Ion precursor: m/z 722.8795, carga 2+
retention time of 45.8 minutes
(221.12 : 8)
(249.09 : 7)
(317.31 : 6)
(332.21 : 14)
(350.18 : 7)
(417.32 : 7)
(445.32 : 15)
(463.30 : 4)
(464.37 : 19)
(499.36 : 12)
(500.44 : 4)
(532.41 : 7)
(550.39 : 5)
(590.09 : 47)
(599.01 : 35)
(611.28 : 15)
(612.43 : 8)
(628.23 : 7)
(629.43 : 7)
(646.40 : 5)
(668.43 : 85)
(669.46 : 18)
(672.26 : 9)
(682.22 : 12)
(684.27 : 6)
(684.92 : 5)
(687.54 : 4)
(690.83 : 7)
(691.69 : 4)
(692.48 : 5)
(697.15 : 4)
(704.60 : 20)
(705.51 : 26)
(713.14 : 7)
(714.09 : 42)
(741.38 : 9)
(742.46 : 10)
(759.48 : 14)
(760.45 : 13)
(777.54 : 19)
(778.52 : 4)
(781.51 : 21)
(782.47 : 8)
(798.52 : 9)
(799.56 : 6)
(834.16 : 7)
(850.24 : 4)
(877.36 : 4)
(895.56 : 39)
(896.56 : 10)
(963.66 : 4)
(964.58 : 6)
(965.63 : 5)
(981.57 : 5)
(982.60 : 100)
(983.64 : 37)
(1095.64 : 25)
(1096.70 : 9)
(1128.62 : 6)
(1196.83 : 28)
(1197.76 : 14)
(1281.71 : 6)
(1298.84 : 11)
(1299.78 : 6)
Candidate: TFTISNLGM(ox)FGIK
Match confidence: near certain
Mods: oxidation on M9; Chemical formula: C66H105N15O19S; Theoretical neutral mass: 1443.7432 Da; Error: +0.9 ppm; Matched intensity: 76%; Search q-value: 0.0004; Organism: Homo sapiens; Neutral mass: 1443.744 Da
Peak annotations:
(221.12 : 8) = a(2)
(249.09 : 7) = b(2)
(317.31 : 6) = y(3)
(332.21 : 14) = b(3)-H2O
(350.18 : 7) = b(3)
(417.32 : 7) = ?
(445.32 : 15) = b(4)-H2O
(463.30 : 4) = b(4)
(464.37 : 19) = y(4)
(499.36 : 12) = ?
(500.44 : 4) = ?
(532.41 : 7) = b(5)-H2O
(550.39 : 5) = b(5)
(590.09 : 47) = y(11)-H2O^2
(599.01 : 35) = y(11)^2
(611.28 : 15) = y(5)
(612.43 : 8) = ?
(628.23 : 7) = ?
(629.43 : 7) = ?
(646.40 : 5) = b(6)-H2O
(668.43 : 85) = y(6)
(669.46 : 18) = y(6)+i
(672.26 : 9) = ?
(682.22 : 12) = ?
(684.27 : 6) = ?
(684.92 : 5) = ?
(687.54 : 4) = ?
(690.83 : 7) = ?
(691.69 : 4) = ?
(692.48 : 5) = ?
(697.15 : 4) = ?
(704.60 : 20) = ?
(705.51 : 26) = ?
(713.14 : 7) = ?
(714.09 : 42) = p-H2O^2
(741.38 : 9) = ?
(742.46 : 10) = ?
(759.48 : 14) = b(7)-H2O
(760.45 : 13) = ?
(777.54 : 19) = b(7)
(778.52 : 4) = b(7)+i
(781.51 : 21) = y(7)
(782.47 : 8) = y(7)+i
(798.52 : 9) = ?
(799.56 : 6) = ?
(834.16 : 7) = ?
(850.24 : 4) = ?
(877.36 : 4) = ?
(895.56 : 39) = y(8)
(896.56 : 10) = y(8)+i
(963.66 : 4) = b(9)-H2O
(964.58 : 6) = ?
(965.63 : 5) = ?
(981.57 : 5) = b(9)
(982.60 : 100) = y(9)
(983.64 : 37) = y(9)+i
(1095.64 : 25) = y(10)
(1096.70 : 9) = y(10)+i
(1128.62 : 6) = b(10)
(1196.83 : 28) = y(11)
(1197.76 : 14) = y(11)+i
(1281.71 : 6) = b(12)-NH3
(1298.84 : 11) = b(12)
(1299.78 : 6) = b(12)+i

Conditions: This sample is of Homo sapiens origin. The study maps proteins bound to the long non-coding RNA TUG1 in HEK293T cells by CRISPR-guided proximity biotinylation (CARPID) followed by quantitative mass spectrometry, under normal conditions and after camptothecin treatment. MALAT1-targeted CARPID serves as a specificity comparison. Conditions of this sample: strain: HEK293T; material: cells; treatment: bait: MALAT1-targeting guide RNA; method: CARPID proximity labelling, LC-MS/MS. Proteins were subjected to digestion with trypsin. MS2 resolution: low (0.5 m/z tolerance).